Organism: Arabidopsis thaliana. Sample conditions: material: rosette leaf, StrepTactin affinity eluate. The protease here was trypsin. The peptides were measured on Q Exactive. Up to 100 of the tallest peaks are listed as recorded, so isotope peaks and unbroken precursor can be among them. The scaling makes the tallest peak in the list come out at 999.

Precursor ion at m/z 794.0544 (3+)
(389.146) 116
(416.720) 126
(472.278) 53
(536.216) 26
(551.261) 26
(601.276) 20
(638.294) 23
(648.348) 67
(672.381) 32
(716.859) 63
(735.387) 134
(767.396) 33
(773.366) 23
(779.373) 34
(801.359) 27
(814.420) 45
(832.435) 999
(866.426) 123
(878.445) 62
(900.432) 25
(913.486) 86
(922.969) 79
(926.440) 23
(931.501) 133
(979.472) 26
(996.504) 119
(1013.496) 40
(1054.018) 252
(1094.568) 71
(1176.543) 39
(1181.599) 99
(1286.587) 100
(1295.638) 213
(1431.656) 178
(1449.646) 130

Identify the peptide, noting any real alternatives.
SWDFLGLEHNSYVPSSSIWR, near certain

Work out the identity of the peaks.
648.348 (y_5), 735.387 (y_6), 832.435 (y_7), 416.720 (y_7^2), 931.501 (y_8), 1094.568 (y_9), 1181.599 (y_10), 1295.638 (y_11), 716.859 (y_12^2), 866.426 (y_15^2), 922.969 (y_16^2), 996.504 (y_17^2), 1054.018 (y_18^2), 389.146 (b_3), 536.216 (b_4), 1286.587 (b_11), 1449.646 (b_12), 814.420 (y_7-H2O), 913.486 (y_8-H2O)

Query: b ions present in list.
b3, b4, b11 and b12.

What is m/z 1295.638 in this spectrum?
Identity of m/z 1295.638: y_11 - the last 11 residues (NSYVPSSSIWR), charge 1+.

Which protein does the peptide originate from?
Subtilisin-like protease SBT5.3 (AIR3, Q9ZSP5), residues 120 to 139 (shared; other genes: 4).

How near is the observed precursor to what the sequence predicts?
Calculated m/z: 794.0501; error: +5.4 ppm.